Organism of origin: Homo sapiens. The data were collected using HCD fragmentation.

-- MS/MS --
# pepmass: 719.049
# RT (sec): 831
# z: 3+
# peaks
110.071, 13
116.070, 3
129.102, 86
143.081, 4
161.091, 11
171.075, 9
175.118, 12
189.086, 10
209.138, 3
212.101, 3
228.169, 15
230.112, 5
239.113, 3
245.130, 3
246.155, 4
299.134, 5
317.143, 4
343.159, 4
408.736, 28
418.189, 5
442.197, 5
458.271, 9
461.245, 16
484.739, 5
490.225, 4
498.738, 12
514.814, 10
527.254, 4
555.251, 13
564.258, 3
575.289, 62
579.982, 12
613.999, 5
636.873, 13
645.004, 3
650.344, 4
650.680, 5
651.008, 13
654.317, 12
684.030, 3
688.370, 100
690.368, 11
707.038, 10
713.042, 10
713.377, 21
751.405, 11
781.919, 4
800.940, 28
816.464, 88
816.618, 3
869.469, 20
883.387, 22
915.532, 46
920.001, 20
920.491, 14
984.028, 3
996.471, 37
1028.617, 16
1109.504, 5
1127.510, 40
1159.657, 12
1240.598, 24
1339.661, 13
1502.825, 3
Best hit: STQTHVNDLMLVKLNSQAR [almost certain]
Share of listed intensity explained: 82%; Cleavages seen: 15 of 18; Protein match: Kallikrein-7 (KLK7, P49862); Position in protein: 105-123; Taxon: Homo sapiens; Order not shown by the fragments: S1-T2, N7-D8, S16-Q17
Assigned peaks:
y1: 175.118
y2: 246.155
y4: 461.245
y5: 575.289
y6: 688.370
y7: 816.464
y7²⁺: 408.736
y8: 915.532
y8²⁺: 458.271
y9: 1028.617
y9²⁺: 514.814
y10: 1159.657
y11²⁺: 636.873
y13²⁺: 751.405
y14²⁺: 800.940
y15²⁺: 869.469
y16²⁺: 920.001
y17²⁺: 984.028
b2: 189.086
b3: 317.143
b4: 418.189
b5: 555.251
b6: 654.317
b8: 883.387
b8²⁺: 442.197
b9: 996.471
b9²⁺: 498.738
b10: 1127.510
b10²⁺: 564.258
b11: 1240.598
b12: 1339.661
b2-H2O: 171.075
b3-H2O: 299.134
b9-NH3²⁺: 490.225
b10-H2O: 1109.504
b14-H2O²⁺: 781.919
a2: 161.091
a5: 527.254
precursor-H2O³⁺: 713.042
int(TQ-H2O): 212.101
int(VK): 228.169
int(TQ): 230.112
int(TH): 239.113
int(LM): 245.130
int(NDL): 343.159
immonium H: 110.071
precursor-H2O³⁺+i: 713.377